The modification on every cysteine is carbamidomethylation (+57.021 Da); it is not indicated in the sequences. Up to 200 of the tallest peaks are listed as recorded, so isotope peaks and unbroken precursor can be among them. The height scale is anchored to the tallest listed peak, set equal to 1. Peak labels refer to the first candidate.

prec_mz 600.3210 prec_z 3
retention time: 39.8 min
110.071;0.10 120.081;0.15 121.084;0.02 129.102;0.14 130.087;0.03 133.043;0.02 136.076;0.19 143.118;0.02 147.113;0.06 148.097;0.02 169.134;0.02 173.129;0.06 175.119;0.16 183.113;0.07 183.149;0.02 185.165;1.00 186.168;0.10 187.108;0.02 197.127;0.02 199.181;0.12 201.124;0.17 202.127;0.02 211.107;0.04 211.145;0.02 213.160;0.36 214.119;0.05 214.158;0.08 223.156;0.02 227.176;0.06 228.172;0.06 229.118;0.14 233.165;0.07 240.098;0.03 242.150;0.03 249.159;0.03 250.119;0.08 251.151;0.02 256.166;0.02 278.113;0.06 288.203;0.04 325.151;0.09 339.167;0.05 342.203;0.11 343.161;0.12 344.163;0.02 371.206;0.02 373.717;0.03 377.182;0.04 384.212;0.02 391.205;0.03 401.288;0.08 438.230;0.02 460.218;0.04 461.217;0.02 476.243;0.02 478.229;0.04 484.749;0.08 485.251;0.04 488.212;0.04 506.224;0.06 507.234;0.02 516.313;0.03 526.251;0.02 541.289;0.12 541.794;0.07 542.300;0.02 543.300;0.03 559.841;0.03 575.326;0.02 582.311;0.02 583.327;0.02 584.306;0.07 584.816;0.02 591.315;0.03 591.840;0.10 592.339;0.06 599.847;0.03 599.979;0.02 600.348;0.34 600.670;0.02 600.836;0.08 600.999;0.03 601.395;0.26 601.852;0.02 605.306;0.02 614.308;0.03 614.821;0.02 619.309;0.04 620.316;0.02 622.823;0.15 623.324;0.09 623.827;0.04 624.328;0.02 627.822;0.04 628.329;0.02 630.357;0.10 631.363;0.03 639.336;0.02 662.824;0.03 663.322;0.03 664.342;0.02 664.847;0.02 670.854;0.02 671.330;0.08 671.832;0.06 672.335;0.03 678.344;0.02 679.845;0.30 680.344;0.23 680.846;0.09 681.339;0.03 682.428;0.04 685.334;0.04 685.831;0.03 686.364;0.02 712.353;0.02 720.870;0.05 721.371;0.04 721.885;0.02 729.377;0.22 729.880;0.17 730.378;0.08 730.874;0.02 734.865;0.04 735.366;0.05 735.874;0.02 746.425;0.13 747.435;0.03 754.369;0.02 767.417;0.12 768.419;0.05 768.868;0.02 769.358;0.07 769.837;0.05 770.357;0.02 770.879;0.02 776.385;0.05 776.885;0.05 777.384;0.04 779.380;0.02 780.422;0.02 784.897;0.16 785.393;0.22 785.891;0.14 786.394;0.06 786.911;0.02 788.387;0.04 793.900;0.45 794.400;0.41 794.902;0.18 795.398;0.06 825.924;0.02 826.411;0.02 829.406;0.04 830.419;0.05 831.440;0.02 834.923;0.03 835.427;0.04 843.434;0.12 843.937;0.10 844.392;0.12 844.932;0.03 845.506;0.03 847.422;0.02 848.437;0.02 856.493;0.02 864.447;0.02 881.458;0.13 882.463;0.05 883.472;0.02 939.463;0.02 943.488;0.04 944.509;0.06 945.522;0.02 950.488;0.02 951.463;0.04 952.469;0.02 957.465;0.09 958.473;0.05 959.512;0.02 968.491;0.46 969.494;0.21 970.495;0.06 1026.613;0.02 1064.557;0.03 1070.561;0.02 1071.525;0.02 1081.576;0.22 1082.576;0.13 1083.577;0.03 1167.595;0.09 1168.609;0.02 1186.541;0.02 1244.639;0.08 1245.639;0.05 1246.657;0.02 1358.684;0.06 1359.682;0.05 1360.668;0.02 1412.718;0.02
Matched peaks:
- 175.119: y1
- 288.203: y2
- 401.288: y3
- 516.313: y4
- 630.357: y5
- 767.417: y6
- 384.212: y6(2+)
- 881.458: y7
- 968.491: y8
- 484.749: y8(2+)
- 1081.576: y9
- 541.289: y9(2+)
- 1244.639: y10
- 622.823: y10(2+)
- 1358.684: y11
- 679.845: y11(2+)
- 729.377: y12(2+)
- 793.900: y13(2+)
- 843.434: y14(2+)
- 213.160: b2
- 342.203: b3
- 950.488: y8-18
- 951.463: y8-17
- 1064.557: y9-17
- 614.308: y10-17(2+)
- 671.330: y11-17(2+)
- 720.870: y12-17(2+)
- 784.897: y13-18(2+)
- 785.393: y13-17(2+)
- 834.923: y14-17(2+)
- 185.165: a2
- 173.129: internal-LS-28
- 183.113: internal-LS-18
- 199.181: internal-II-28
- 201.124: internal-LS
- 211.107: internal-VE-18
- 214.119: internal-VN
- 227.176: internal-II
- 229.118: internal-VE
- 250.119: internal-NY-28
- 278.113: internal-NY
- 325.151: internal-EVN-18
- 343.161: internal-EVN
- 377.182: internal-VNY
- 478.229: internal-NYLS
- 506.224: internal-EVNY
- 110.071: Imm-H
- 136.076: Imm-Y
- 186.168: a2 isotope
- 202.127: internal-LS isotope
- 344.163: internal-EVN isotope
- 485.251: y8(2+) isotope
- 541.794: y9(2+) isotope
- 542.300: y9(2+) 2nd isotope
- 623.324: y10(2+) isotope
- 623.827: y10(2+) 2nd isotope
- 624.328: y10(2+) 3rd isotope
- 631.363: y5 isotope
- 671.832: y11-17(2+) isotope
- 672.335: y11-17(2+) 2nd isotope
- 680.344: y11(2+) isotope
- 680.846: y11(2+) 2nd isotope
- 721.371: y12-17(2+) isotope
- 729.880: y12(2+) isotope
- 730.378: y12(2+) 2nd isotope
- 730.874: y12(2+) 3rd isotope
- 768.419: y6 isotope
- 785.891: y13-17(2+) isotope
- 786.394: y13-17(2+) 2nd isotope
- 794.400: y13(2+) isotope
- 794.902: y13(2+) 2nd isotope
- 795.398: y13(2+) 3rd isotope
- 835.427: y14-17(2+) isotope
- 843.937: y14(2+) isotope
- 882.463: y7 isotope
- 883.472: y7 2nd isotope
- 952.469: y8-17 isotope
- 969.494: y8 isotope
- 970.495: y8 2nd isotope
- 1082.576: y9 isotope
- 1083.577: y9 2nd isotope
- 1245.639: y10 isotope
- 1359.682: y11 isotope
Interpretation: LVEVNYLSNHNDIIR
Confidence: near certain
Error: +2.1 ppm; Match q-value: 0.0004; Termini: one end was not made by the enzyme

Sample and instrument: The sample was prepared from Scophthalmus maximus. The sample: material: liver lipid droplets; time: 48 hours post-injection; treatment: PBS injection (control). Digestion of the proteins employed trypsin. These are HCD spectra acquired on Q Exactive HF.